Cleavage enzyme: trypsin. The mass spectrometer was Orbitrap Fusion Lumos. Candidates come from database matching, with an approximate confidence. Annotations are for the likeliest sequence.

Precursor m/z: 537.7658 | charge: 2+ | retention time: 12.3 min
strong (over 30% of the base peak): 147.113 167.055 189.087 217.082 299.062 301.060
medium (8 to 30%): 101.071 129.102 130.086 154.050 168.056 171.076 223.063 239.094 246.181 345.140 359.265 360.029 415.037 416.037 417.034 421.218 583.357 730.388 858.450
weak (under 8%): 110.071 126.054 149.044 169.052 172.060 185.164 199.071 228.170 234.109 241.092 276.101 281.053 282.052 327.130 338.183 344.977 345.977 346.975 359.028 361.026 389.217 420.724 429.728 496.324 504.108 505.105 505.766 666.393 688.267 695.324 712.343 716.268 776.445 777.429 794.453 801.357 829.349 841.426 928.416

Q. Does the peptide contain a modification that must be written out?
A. Reportable modification: yes; oxidation on M4.

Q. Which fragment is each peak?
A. 147.113: y1; 246.181: y2; 359.265: y3; 496.324: y4; 583.357: y5; 730.388: y6; 858.450: y7; 429.728: y7++; 217.082: b2; 345.140: b3; 716.268: b6; 829.349: b7; 928.416: b8; 129.102: y1-H2O; 130.086: y1-NH3; 228.170: y2-H2O; 666.393: y6-CH4SO; 794.453: y7-CH4SO; 841.426: y7-NH3; 420.724: y7-H2O++; 421.218: y7-NH3++; 199.071: b2-H2O; 327.130: b3-H2O; 189.087: a2; 688.267: a6; 801.357: a7; 505.766: prec-CH4SO++; 276.101: int(QM(+15.99)); 338.183: int(SHL); 101.071: imm(Q); 110.071: imm(H)

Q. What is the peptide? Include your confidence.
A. SEQM(+15.99)SHLVK
Estimated confidence: very high

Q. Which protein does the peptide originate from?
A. DNA replication licensing factor mcm5-A (mcm5-a, P55862), residues 143 to 151 (shared; other genes: 1).

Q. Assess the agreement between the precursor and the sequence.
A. The m/z calculates to 537.7660, so the error is -0.5 ppm.

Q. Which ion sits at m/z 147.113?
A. Identity of m/z 147.113: y1 - the last residue (K), charge 1+.